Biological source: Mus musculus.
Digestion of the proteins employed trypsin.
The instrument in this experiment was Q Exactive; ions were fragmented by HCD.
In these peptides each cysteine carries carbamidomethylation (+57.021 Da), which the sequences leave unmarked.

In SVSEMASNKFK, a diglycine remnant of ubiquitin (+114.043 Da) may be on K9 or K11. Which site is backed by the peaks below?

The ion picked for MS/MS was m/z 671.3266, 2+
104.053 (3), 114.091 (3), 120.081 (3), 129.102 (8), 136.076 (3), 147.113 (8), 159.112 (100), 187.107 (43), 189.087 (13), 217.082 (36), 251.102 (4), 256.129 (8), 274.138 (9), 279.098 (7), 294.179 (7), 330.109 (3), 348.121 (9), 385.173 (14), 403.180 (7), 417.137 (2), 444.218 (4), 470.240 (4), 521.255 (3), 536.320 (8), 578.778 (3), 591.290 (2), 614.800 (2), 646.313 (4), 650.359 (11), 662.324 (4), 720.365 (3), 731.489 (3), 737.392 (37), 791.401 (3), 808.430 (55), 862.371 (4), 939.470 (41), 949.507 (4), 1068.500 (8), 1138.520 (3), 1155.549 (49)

The answer is K9, corresponding to SVSEMASNK(gg)FK. The assignment to K9 agrees with y1 at 147.113 and y2 at 294.179, while the assignment to K11 does not.

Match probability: 0.99
What each peak is: 159.112 a2; 808.430 y6; 1155.549 y9; 187.107 b2; 939.470 y7; 737.392 y5; 217.082 int(SE); 385.173 b4-H2O; 189.087 int(SE-CO); 650.359 y4; 348.121 int(SEM); 274.138 b3; 1068.500 y8; 147.113 y1; 129.102 y1-H2O; 536.320 y3; 256.129 b3-H2O; 403.180 b4; 294.179 y2; 662.324 precursor-H2O²⁺; 470.240 y7²⁺; 444.218 int(SNK(gg)); 104.053 imm. M; 1138.520 y9-NH3; 120.081 imm. F; 330.109 int(SEM-H2O); 791.401 y6-NH3; 720.365 y5-NH3; 591.290 int(SNK(gg)F)